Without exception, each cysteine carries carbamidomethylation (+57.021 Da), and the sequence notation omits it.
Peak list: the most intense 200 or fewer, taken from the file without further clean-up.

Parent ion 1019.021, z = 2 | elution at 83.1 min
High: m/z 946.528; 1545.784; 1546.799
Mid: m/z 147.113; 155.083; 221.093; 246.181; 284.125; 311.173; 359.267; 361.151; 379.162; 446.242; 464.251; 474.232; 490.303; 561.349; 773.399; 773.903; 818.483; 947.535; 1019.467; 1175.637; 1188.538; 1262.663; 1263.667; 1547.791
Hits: {"YGIGTPGESTQGAGSIAMLVK": "very strong, 99%"}
PTMs: none | Chemical formula: C88H145N23O30S | Intensity explained: 84% | Cleavages seen: 11 of 20 | Species: Streptococcus mutans | Order taken from the database: Y1-G2, I3-T5, P6-E8, T10-Q11, G12-A13, G14-I16
Assigned peaks: 147.113 = y(1)+, 155.083 = int(PG), 221.093 = b(2)+, 246.181 = y(2)+, 284.125 = int(PGE), 359.267 = y(3)+, 474.232 = b(5)-H2O+, 490.303 = y(4)+, 561.349 = y(5)+, 773.399 = y(16)++, 773.903 = y(16)++ isotope, 818.483 = y(8)+, 946.528 = y(10)+, 947.535 = y(10)+ isotope, 1175.637 = y(12)+, 1262.663 = y(13)+, 1263.667 = y(13)+ isotope, 1545.784 = y(16)+, 1546.799 = y(16)+ isotope, 1547.791 = y(16)+ 2nd isotope

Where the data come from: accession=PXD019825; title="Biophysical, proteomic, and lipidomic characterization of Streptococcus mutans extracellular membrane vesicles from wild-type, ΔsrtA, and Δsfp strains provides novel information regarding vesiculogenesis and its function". This one is from Streptococcus mutans serotype C. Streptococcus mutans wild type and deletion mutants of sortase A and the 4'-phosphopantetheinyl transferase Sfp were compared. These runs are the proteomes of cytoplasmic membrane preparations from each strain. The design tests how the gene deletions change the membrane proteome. Digestion was done with trypsin. Instrument | Q Exactive HF.